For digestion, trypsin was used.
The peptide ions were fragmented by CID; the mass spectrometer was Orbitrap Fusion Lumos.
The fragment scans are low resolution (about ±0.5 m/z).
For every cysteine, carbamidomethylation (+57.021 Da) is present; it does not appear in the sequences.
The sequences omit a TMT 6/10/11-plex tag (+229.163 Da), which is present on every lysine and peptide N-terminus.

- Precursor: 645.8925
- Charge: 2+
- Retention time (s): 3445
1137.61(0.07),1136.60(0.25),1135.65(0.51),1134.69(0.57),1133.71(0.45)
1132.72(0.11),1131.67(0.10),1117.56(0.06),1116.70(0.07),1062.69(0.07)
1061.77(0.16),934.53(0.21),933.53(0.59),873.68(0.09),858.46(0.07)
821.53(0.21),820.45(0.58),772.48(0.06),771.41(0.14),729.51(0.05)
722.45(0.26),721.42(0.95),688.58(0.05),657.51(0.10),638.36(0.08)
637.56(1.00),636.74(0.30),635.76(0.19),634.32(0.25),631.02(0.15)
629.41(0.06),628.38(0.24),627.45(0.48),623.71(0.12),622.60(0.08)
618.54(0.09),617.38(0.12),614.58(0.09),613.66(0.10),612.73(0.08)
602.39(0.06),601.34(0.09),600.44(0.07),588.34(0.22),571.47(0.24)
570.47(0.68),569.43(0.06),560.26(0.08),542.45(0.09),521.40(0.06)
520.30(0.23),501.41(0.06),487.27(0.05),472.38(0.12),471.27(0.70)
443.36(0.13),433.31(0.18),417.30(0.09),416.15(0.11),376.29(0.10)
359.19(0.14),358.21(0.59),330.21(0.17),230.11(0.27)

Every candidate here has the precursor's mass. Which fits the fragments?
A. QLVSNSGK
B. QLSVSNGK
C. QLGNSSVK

A
The counts of b and y ions that match are 13 for A, 9 for B and 6 for C.

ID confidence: confident, 99%
Matched peaks:
mz,ion
330.21,a1
358.21,b1
376.29,y1
416.15,y2-NH3
433.31,y2
443.36,a2
471.27,b2
472.38,b2 isotope
520.30,y3
521.40,y3 isotope
542.45,a3
570.47,b3
571.47,b3 isotope
634.32,y4
636.74,parent-H2O++
657.51,b4
721.42,y5
722.45,y5 isotope
771.41,b5
772.48,b5 isotope
820.45,y6
821.53,y6 isotope
858.46,b6
933.53,y7
934.53,y7 isotope